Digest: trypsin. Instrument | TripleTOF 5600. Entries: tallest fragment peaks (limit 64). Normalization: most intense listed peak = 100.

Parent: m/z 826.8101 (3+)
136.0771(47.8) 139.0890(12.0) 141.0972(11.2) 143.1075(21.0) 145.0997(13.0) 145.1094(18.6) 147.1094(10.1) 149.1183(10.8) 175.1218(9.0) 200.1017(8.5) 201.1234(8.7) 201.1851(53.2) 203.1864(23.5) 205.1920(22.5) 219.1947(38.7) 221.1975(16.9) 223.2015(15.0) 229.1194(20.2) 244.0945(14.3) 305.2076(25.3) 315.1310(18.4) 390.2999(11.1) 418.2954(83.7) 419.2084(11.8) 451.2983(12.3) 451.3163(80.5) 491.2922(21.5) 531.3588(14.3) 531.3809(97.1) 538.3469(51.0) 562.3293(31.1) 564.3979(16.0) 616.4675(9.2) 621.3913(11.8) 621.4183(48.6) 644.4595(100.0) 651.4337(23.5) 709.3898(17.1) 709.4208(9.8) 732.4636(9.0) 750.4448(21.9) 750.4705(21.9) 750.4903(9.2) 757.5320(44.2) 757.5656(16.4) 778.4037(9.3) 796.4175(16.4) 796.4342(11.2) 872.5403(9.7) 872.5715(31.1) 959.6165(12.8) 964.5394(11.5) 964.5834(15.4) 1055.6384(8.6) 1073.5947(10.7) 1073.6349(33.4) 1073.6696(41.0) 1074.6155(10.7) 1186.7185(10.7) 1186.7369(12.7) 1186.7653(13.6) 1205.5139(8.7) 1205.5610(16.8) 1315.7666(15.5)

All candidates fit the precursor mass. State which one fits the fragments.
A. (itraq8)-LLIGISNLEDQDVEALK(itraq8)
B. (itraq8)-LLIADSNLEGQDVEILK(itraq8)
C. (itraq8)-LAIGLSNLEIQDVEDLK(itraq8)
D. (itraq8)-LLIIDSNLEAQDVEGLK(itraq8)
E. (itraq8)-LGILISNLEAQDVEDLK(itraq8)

Best fit: D

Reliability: 99%
Peak identities:
- b3, 644.4595
- b2, 531.3809
- b1, 418.2954
- y1, 451.3163
- y3, 621.4183
- b7, 1073.6349
- b5, 872.5715
- y4, 750.4705
- ID internal, 229.1194
- AQD internal, 315.1310
- y2, 564.3979
- b9, 1315.7666
- b6, 959.6165
- b8, 1186.7369
- a1, 390.2999
- y7-H2O, 1074.6155
- a3, 616.4675
- y4-H2O, 732.4636
- ID-CO internal, 201.1234
- b7-H2O, 1055.6384
- AQ internal, 200.1017